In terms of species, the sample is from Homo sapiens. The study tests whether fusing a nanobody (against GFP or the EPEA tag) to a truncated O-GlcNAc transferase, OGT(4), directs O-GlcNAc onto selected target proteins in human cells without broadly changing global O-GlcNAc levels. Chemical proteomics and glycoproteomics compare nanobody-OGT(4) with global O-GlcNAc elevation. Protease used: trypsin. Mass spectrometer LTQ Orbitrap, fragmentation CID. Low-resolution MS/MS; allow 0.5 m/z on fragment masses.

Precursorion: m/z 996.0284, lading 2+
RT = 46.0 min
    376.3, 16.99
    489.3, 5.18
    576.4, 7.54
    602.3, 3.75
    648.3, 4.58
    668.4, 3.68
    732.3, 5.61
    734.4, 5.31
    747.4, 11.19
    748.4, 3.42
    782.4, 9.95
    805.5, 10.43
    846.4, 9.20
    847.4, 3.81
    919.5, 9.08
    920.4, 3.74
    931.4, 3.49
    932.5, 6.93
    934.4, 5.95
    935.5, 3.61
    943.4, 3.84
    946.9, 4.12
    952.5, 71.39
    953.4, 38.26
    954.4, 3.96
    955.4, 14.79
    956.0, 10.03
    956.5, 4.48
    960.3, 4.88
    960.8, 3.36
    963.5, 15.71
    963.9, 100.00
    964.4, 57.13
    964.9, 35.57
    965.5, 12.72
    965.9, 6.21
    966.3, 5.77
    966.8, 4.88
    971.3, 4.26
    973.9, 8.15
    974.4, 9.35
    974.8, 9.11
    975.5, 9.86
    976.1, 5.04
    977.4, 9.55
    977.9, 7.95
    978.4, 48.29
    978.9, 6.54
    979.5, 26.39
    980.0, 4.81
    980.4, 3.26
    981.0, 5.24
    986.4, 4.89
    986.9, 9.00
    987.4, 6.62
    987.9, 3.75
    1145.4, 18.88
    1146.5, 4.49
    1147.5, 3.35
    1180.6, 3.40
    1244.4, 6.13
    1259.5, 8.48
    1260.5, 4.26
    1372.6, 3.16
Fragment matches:
376.3 → y1
648.3 → y4
732.3 → b4
747.4 → y5
748.4 → y5+i
846.4 → b5
847.4 → b5+i
919.5 → y7
920.4 → y7+i
943.4 → b6
986.9 → prec-H2O^2
1145.4 → y9
1146.5 → y9+i
1244.4 → b9
1259.5 → y10
1260.5 → y10+i
1372.6 → y11
Possible identities:
- (+229.16)-EM(+15.99)ILNPEGDVNSAK(+229.16), probability 0.90
Theoretical neutral mass: 1990.0447 Da | Precursor error: -1.2 ppm | Share of listed intensity explained: 16% | Protein: RNA-binding protein 12 (RBM12, Q9NTZ6) | Species: Homo sapiens | Observed mass: 1990.042 Da